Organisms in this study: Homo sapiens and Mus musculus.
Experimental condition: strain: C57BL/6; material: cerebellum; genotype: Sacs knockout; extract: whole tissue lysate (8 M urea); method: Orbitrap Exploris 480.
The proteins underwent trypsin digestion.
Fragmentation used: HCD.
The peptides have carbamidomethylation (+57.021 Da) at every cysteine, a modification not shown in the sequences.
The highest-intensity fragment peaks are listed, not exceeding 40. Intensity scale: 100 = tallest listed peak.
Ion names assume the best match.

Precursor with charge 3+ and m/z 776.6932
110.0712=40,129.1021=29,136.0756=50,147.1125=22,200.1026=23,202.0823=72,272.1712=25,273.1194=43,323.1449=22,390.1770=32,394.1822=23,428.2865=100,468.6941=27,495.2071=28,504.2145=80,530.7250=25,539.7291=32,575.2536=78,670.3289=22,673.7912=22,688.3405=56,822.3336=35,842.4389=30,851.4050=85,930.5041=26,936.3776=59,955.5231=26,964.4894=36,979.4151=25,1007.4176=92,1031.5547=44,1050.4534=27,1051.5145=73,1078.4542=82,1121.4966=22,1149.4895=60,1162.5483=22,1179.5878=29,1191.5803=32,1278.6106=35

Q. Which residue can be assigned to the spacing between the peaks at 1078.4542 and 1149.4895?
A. Gap: 71.0353 | Match: alanine (A) | Residue mass: 71.0371

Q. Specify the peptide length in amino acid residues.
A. 23 residues long.

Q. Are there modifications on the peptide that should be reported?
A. None.

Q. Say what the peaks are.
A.
b11: 1007.42
y7: 851.41
b12: 1078.45
y4: 504.21
y5: 575.25
y9: 1051.51
int(GSG): 202.08
b13: 1149.49
b10: 936.38
y6: 688.34
immonium Y: 136.08
immonium H: 110.07
y8: 964.49
b8: 822.33
b12++: 539.73
y3: 390.18
y10: 1179.59
b11-H2O++: 495.21
b10++: 468.69
a12: 1050.45
a11: 979.42
b12-H2O++: 530.73
int(AQ): 200.10
int(ANHA): 394.18
a13: 1121.50
int(ANH): 323.14
y10-NH3: 1162.55
b15-H2O++: 673.79

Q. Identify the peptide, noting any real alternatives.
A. GRYEGSGDGGAAAQSLYIANHAY, 0.99